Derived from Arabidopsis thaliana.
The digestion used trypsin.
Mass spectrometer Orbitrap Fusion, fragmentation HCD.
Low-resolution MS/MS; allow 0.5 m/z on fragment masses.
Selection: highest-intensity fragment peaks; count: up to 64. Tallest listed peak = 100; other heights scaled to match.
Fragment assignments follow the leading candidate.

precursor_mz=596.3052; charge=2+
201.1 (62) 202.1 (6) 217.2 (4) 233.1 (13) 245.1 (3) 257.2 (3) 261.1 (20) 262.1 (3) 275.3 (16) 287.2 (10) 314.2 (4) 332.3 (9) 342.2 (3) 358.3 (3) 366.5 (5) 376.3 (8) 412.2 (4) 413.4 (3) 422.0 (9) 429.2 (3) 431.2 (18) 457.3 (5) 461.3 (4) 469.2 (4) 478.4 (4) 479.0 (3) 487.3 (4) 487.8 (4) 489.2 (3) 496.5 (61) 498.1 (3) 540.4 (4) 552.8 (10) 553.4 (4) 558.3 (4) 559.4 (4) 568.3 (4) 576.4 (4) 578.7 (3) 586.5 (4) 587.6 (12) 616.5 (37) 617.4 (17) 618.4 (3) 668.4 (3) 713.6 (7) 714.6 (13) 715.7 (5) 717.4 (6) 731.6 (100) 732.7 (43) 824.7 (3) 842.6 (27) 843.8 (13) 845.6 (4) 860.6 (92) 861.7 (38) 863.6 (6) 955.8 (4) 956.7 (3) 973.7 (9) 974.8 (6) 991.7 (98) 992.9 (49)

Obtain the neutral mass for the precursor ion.
Neutral mass = 2 × (m/z − 1.00728) = 1190.596 Da.

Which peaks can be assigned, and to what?
201.1  b2
275.3  y2
314.2  b3-H2O
332.3  b3
422.0  y8-H2O(2+)
431.2  y4 or y8(2+)
461.3  b4
496.5  y9(2+)
552.8  y10(2+)
558.3  b5-NH3
587.6  prec-H2O(2+)
713.6  y7-H2O
714.6  y7-NH3
715.7  y7-NH3 isotope
731.6  y7
732.7  y7 isotope
842.6  y8-H2O
843.8  y8-H2O isotope
860.6  y8
861.7  y8 isotope
991.7  y9
992.9  y9 isotope

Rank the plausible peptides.
* SLMENGEGVKK: 99%

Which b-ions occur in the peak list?
b2, b3 and b4.